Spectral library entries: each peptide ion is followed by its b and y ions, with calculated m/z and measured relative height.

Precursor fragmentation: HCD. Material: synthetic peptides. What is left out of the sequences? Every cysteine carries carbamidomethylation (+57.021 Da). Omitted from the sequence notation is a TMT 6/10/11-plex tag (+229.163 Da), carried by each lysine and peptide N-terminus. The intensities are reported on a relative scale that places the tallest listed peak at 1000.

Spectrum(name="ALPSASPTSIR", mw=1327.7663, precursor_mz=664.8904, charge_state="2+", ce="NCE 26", peaks=[(175.119,220,"y1"),(288.203,20,"y2"),(301.207,460,"b1"),(375.235,10,"y3"),(414.291,1000,"b2"),(458.248,30,"y9^2"),(511.344,20,"b3"),(514.790,30,"y10^2"),(573.336,40,"y5"),(598.376,30,"b4"),(660.367,40,"y6"),(669.413,80,"b5"),(731.405,30,"y7"),(756.445,190,"b6"),(818.437,50,"y8"),(915.489,980,"y9"),(954.546,40,"b8"),(1028.573,190,"y10"),(1041.578,50,"b9"),(1154.662,70,"b10")])

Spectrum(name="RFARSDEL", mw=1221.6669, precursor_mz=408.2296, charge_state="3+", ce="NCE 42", peaks=[(132.102,1000,"y1"),(193.639,827,"b1^2"),(267.173,138,"b2^2"),(302.692,276,"b3^2"),(380.743,138,"b4^2"),(386.271,138,"b1"),(424.259,483,"b5^2"),(481.772,241,"b6^2"),(533.340,34,"b2"),(604.377,276,"b3"),(690.342,103,"y6"),(837.410,138,"y7")])

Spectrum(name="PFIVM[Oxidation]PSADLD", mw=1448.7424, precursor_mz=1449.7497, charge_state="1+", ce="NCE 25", peaks=[(474.291,140,"b2"),(587.375,360,"b3"),(617.278,100,"y6"),(686.444,690,"b4"),(764.313,50,"y7"),(833.479,1000,"b5"),(1017.564,60,"b7"),(1088.601,120,"b8"),(1203.628,250,"b9"),(1316.712,210,"b10")])

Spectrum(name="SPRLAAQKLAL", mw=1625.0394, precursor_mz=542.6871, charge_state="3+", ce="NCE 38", peaks=[(132.102,250,"y1"),(203.139,375,"y2"),(285.682,1000,"b3^2"),(317.202,875,"b1"),(377.742,250,"b5^2"),(413.261,125,"b6^2"),(477.290,250,"b7^2"),(570.356,125,"b3"),(655.430,1000,"y10^2"),(655.919,750,"b8^2"),(673.481,500,"y4"),(712.461,250,"b9^2"),(801.540,375,"y5"),(872.577,375,"y6"),(943.614,250,"y7"),(953.573,250,"b7"),(1056.698,125,"y8")])

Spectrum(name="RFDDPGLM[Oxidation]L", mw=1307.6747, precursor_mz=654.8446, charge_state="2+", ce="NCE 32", peaks=[(132.102,20,"y1"),(279.137,210,"y2"),(382.200,640,"b4^2"),(386.271,30,"b1"),(392.221,20,"y3"),(430.727,20,"b5^2"),(449.243,10,"y4"),(459.238,70,"b6^2"),(515.780,260,"b7^2"),(546.296,550,"y5"),(589.297,250,"b8^2"),(648.367,180,"b3"),(661.323,30,"y6"),(763.394,1000,"b4"),(917.468,50,"b6"),(1030.552,90,"b7")])

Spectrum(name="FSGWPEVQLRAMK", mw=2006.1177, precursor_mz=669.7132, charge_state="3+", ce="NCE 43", peaks=[(376.276,920,"y1"),(377.239,330,"b1"),(464.271,370,"b2"),(507.316,340,"y2"),(521.292,970,"b3"),(537.836,80,"y7^2"),(578.353,520,"y3"),(650.884,180,"y9^2"),(707.371,1000,"b4"),(804.424,50,"b5"),(847.539,60,"y5"),(933.467,480,"b6"),(975.597,70,"y6"),(1032.535,60,"b7"),(1074.666,70,"y7"),(1160.594,60,"b8"),(1300.761,350,"y9")])

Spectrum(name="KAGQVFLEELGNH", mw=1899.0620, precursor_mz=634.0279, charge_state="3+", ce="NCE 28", peaks=[(156.077,1000,"y1"),(270.120,160,"y2"),(294.218,30,"b1^2"),(327.141,170,"y3"),(329.736,30,"b2^2"),(358.247,30,"b3^2"),(422.276,130,"b4^2"),(440.225,150,"y4"),(471.810,230,"b5^2"),(545.345,290,"b6^2"),(569.268,50,"y5"),(587.428,20,"b1"),(601.887,300,"b7^2"),(666.408,490,"b8^2"),(698.310,20,"y6"),(730.929,750,"b9^2"),(787.471,220,"b10^2"),(811.394,30,"y7"),(815.982,310,"b11^2"),(843.545,20,"b4"),(873.004,330,"b12^2"),(942.614,20,"b5"),(958.463,30,"y8"),(1089.682,10,"b6")])

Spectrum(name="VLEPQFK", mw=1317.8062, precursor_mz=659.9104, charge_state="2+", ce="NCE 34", peaks=[(329.239,570,"b1"),(374.731,40,"y4^2"),(376.276,180,"y1"),(442.323,340,"b2"),(523.344,160,"y2"),(571.365,890,"b3"),(668.418,30,"b4"),(748.456,1000,"y4"),(796.477,70,"b5"),(877.498,160,"y5"),(943.545,50,"b6"),(990.582,280,"y6")])

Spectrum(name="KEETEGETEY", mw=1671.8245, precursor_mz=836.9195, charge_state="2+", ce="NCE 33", peaks=[(182.081,50,"y1"),(311.124,30,"y2"),(412.171,30,"y3"),(538.305,300,"b5^2"),(541.214,20,"y4"),(566.816,150,"b6^2"),(587.428,50,"b1"),(631.337,770,"b7^2"),(681.861,440,"b8^2"),(716.471,30,"b2"),(746.383,1000,"b9^2"),(845.513,60,"b3"),(946.561,40,"b4"),(1075.604,70,"b5"),(1132.625,30,"b6"),(1261.668,110,"b7"),(1362.715,40,"b8")])